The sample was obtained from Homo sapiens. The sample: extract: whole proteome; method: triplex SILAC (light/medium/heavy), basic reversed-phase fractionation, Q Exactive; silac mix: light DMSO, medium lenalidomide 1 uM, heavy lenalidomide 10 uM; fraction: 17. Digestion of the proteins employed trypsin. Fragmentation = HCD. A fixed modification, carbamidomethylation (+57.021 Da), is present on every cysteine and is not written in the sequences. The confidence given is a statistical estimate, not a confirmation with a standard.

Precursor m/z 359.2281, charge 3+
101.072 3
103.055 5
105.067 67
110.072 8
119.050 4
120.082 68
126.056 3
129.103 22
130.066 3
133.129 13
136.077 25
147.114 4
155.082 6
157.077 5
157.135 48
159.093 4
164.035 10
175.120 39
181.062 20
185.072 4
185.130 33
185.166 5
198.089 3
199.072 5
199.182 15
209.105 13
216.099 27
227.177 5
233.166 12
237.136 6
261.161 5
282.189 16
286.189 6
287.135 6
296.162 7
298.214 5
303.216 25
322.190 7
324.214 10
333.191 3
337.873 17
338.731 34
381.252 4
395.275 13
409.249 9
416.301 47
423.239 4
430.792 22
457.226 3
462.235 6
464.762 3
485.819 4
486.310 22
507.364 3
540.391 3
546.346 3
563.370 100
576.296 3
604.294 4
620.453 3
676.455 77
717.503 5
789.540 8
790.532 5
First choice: SQALLFIKR
Chance of being right: 99%
Lower-ranked matches: -
Modifications: none
Formula: C50H86N14O12
Intensity explained: 66%
Bonds covered: 7 of 8
Protein match: Symplekin (SYMPK, Q92797)
Position in protein: 730-738
Observed mass: 1074.662 Da
Stretches of unproven order: S1-Q2
Fragment assignments:
563.37  y4
676.46  y5
120.08  Imm-F
157.14  int. AL-CO
416.30  y3
175.12  y1
338.73  y5^2
185.13  int. AL
216.10  b2
303.22  y2
486.31  y8-NH3^2
430.79  y7^2
282.19  y4^2
199.18  int. LL-CO
395.28  y6^2
233.17  int. LF-CO
789.54  y6
286.19  y2-NH3
287.14  b3
261.16  int. LF
298.21  int. ALL
227.18  int. LL
199.07  b2-NH3
198.09  b2-H2O
546.35  y4-NH3
101.07  Imm-Q